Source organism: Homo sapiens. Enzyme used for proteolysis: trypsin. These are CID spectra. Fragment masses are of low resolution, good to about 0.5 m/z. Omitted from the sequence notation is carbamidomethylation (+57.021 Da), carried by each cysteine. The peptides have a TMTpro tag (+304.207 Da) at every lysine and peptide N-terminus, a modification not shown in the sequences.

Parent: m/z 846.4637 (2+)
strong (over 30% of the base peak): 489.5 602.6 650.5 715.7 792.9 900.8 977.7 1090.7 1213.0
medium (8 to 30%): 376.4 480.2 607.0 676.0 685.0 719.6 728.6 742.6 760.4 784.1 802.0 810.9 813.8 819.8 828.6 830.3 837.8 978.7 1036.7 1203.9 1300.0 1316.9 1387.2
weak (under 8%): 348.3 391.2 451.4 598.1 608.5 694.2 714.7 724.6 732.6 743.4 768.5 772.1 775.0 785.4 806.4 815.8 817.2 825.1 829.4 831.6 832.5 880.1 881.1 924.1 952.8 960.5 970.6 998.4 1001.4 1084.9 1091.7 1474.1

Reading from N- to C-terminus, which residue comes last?
A = alanine.

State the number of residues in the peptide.
Its length is 14 residues.

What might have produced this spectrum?
ALLLQGPSQSSSEA
Match confidence: high, 99%
Also possible: none found

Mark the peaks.
348.3 [a1]; 376.4 [b1]; 480.2 [y5]; 489.5 [b2]; 602.6 [b3]; 608.5 [y6]; 715.7 [b4]; 815.8 [a5]; 831.6 [y9-H2O]; 837.8 [prec-H2O²⁺]; 900.8 [b6]; 960.5 [y10-NH3]; 977.7 [y10]; 978.7 [y10 13C]; 1084.9 [b8]; 1090.7 [y11]; 1091.7 [y11 13C]; 1203.9 [y12]; 1213.0 [b9]; 1300.0 [b10]; 1316.9 [y13]; 1387.2 [b11]; 1474.1 [b12]

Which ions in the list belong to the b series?
b1, b2, b3, b4, b6, b8, b9, b10, b11 and b12.